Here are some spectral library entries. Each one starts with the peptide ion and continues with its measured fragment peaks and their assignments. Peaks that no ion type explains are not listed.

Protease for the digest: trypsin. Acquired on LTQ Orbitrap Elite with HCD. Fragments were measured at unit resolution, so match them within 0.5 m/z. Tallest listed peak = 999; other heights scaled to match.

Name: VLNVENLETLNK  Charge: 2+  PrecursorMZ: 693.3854
129.1 251 y(1)-H2O
147.1 170 y(1)
185.2 999 a(2)
213.3 537 b(2)
243.1 256 y(2)-H2O
261.1 189 y(2)
327.3 447 b(3)
374.3 123 y(3)
426.2 117 b(4)
475.2 371 y(4)
604.4 195 y(5)
831.6 326 y(7)
960.6 488 y(8)
961.6 246 y(8) 13C
1059.6 287 y(9)
1156.6 111 y(10)-NH3
1173.7 429 y(10)
1174.7 327 y(10) 13C
Posterior probability: 99%